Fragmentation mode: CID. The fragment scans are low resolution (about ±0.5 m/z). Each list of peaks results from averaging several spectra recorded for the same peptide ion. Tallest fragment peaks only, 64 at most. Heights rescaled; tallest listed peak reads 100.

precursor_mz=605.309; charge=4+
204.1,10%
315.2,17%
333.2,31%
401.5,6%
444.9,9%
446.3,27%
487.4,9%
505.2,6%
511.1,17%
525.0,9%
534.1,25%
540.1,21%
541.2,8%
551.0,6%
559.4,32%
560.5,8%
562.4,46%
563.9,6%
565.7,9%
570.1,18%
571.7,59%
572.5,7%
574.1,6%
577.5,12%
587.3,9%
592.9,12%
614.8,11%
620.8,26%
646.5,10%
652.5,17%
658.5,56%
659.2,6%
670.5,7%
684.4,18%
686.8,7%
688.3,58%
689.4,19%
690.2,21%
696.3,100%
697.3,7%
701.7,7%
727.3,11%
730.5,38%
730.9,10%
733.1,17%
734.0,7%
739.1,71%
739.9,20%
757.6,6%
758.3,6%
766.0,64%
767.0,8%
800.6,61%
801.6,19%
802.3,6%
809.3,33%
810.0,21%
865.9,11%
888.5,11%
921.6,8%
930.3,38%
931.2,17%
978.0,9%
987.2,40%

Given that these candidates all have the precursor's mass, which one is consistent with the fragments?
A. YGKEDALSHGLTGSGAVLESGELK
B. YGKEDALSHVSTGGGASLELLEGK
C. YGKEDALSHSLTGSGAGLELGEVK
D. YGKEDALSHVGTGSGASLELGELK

B, YGKEDALSHVSTGGGASLELLEGK. The counts of b and y ions that match are 8 for A, 30 for B, 5 for C and 25 for D.

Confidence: 0.99
Peak annotations:
| m/z | ion |
|---|---|
| 696.3 | b21^3 |
| 739.1 | b22^3 |
| 766.0 | b16^2 |
| 800.6 | b17-H2O^2 |
| 688.3 | y6 |
| 658.5 | b20^3 |
| 987.2 | b20^2 |
| 930.3 | b19^2 |
| 730.5 | b15^2 |
| 809.3 | b17^2 |
| 559.4 | y5 |
| 333.2 | y3 |
| 446.3 | y4 |
| 689.4 | y6 M+1 |
| 315.2 | y3-H2O |
| 511.1 | b16^3 |
| 888.5 | y8 |
| 865.9 | b18^2 |
| 204.1 | y2 |
| 565.7 | y12^2 |
| 978.0 | b20-H2O^2 |
| 444.9 | y8^2 |
| 921.6 | b19-H2O^2 |
| 560.5 | y5 M+1 |
| 670.5 | y6-H2O |
| 401.5 | y7^2 |
| 551.0 | b10^2 |